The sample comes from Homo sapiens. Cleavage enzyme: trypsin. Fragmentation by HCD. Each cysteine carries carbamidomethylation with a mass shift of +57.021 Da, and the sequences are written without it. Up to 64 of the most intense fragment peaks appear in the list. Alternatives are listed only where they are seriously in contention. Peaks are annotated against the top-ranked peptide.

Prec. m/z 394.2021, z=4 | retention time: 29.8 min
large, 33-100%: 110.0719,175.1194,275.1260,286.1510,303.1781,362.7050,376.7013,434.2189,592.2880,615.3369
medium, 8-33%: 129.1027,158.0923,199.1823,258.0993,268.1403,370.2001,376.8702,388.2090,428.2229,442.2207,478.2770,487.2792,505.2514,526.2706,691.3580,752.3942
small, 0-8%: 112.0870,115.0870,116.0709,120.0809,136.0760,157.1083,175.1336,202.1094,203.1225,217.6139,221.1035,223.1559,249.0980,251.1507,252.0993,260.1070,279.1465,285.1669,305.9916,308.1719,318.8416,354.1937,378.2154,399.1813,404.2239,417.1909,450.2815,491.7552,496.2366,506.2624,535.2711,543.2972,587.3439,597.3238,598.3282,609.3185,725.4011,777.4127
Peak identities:
- 175.1194: y1 +R
- 303.1781: y2 +Q
- 434.2189: y3 +M
- 217.6139: y3(2+)
- 505.2514: y4 +A
- 592.2880: y5 +S
- 691.3580: y6 +V
- 275.1260: b2 +HH
- 388.2090: b3 +L
- 487.2792: b4 +V
- 615.3369: b5 +Q
- 308.1719: b5(2+)
- 752.3942: b6 +H
- 376.7013: b6(2+)
- 442.2207: b7(2+) +M
- 491.7552: b8(2+) +V
- 535.2711: b9(2+) +S
- 157.1083: y1-H2O
- 158.0923: y1-NH3
- 285.1669: y2-H2O
- 286.1510: y2-NH3
- 417.1909: y3-NH3
- 370.2001: b3-H2O
- 597.3238: b5-H2O
- 526.2706: b9-H2O(2+)
- 587.3439: a5
- 223.1559: int(HL-CO)
- 251.1507: int(HL)
- 260.1070: int(MQ)
- 478.2770: int(HLVQ)
- 496.2366: int(VQHM)
- 110.0719: immonium H
- 112.0870: immonium R-NH3
Peptide: HHLVQHMVSAMQR
Estimated probability: 0.99
Mods: none; Precursor mass error: +1.7 ppm; Intensity explained: 78%; Cleavages seen: 11 of 12; Taxon: Homo sapiens; Precursor neutral mass: 1572.779 Da; Residues the ladder does not order: none